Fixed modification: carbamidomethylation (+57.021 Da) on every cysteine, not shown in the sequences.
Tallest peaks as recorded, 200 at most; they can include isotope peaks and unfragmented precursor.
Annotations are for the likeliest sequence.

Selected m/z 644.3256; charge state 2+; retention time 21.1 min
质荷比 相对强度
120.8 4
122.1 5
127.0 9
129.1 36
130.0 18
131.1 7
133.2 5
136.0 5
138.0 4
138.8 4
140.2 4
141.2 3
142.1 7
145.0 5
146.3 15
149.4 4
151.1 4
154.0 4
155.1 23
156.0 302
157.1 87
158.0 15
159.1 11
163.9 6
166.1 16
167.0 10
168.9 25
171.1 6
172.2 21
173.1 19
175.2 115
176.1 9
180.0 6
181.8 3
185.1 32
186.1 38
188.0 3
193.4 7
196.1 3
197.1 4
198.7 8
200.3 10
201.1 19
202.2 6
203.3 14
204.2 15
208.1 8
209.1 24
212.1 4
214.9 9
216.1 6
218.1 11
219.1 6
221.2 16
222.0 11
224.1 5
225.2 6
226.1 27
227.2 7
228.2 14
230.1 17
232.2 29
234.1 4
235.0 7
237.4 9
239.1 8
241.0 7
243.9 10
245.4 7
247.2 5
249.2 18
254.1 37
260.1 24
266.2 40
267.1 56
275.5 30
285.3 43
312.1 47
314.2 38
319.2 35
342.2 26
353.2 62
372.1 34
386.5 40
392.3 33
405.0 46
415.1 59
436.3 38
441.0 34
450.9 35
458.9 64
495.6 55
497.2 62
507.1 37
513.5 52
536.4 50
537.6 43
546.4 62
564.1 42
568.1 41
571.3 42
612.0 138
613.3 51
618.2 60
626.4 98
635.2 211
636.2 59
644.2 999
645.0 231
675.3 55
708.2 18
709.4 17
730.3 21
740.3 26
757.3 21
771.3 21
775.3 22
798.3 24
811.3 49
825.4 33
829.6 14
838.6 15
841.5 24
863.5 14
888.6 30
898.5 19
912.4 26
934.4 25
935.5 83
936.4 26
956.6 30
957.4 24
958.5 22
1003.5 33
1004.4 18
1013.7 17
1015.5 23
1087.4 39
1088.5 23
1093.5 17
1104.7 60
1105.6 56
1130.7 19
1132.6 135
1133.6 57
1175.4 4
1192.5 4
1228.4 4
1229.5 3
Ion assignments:
ion	m/z
y1 +H	156.0
y2 +E	285.3
y3 +S	372.1
y6 +PGS	613.3
y10	935.5
b2 +RP	254.1
b3 +V	353.2
b6 +PPA	618.2
b7 +G	675.3
b9 +PG	829.6
b11 +SS	1003.5
b12 +E	1132.6
y2-H2O	267.1
b9-H2O	811.3
b10-H2O	898.5
a1	129.1
a2	226.1
precursor-H2O++	635.2
y10 isotope	936.4
b11 isotope	1004.4
b12 isotope	1133.6
Peptide: RPVPPAGPGSSEH (very strong, 99%)
Elemental formula: C55H86N18O18
Monoisotopic mass: 1286.6367 Da
Precursor mass error: -0.1 ppm
Bonds covered: 8 of 12
Source protein: LpqE protein (MSMEI_5918, I7GFE1)
Protein positions: 174-186
Taxon: Mycolicibacterium smegmatis
Precursor neutral mass: 1286.637 Da
Stretches of unproven order: R1-P2, P4-A6, P8-G9

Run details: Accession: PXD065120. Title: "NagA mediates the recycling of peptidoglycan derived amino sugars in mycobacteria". The sample derives from Mycolicibacterium smegmatis. Conditions of this sample: material: whole cells; medium: Middlebrook 7H9; time: mid-exponential phase (OD600 0.8); genotype: nagA deletion mutant. Proteins were digested with trypsin. MS/MS acquired on Orbitrap Fusion. Low-resolution MS/MS; allow 0.5 m/z on fragment masses.